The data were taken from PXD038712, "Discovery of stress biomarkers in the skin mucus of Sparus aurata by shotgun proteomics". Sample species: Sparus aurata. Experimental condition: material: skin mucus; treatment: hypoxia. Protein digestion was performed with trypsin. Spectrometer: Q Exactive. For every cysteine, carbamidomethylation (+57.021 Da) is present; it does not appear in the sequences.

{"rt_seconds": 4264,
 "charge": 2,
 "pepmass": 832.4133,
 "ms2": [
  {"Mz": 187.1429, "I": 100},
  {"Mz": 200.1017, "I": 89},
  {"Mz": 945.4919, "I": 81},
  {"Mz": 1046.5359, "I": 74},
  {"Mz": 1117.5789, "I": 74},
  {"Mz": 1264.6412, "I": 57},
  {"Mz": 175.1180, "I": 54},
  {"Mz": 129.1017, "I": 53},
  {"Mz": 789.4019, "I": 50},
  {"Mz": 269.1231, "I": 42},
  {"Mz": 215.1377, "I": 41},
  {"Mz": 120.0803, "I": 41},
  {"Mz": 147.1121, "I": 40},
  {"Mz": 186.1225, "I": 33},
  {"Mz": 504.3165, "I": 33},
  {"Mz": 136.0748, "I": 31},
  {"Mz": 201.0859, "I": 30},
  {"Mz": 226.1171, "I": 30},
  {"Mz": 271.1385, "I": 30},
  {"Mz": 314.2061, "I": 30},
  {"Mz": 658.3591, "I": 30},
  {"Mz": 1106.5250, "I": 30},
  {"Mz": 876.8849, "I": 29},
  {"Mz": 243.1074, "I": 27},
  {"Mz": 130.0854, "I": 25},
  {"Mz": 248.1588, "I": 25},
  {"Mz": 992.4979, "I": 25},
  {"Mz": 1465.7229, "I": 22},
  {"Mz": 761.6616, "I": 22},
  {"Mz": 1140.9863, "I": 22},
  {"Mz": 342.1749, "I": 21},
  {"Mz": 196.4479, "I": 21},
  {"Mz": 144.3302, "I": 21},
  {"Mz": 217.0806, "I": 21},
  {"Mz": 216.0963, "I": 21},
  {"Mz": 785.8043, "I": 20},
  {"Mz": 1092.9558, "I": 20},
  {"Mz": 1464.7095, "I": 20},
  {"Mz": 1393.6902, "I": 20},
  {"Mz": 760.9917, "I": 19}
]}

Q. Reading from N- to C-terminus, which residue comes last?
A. Arginine, written R.

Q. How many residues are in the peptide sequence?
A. Residue count: 16.

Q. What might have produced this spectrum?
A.
  AQAEFATGVMANQAVR (0.99)

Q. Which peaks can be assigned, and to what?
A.
ion	m/z
imm F	120.0803
y1+	175.1180
b2+	200.1017
int AE	201.0859
int NQ	243.1074
b3+	271.1385
y6+	658.3591
y7+	789.4019
y9+	945.4919
y10+	1046.5359
y11+	1117.5789
y12+	1264.6412
y13+	1393.6902
y14+	1464.7095
y14+ M+1	1465.7229

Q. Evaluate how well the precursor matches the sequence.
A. Using the theoretical m/z of 832.4147, one obtains an error of -1.6 ppm.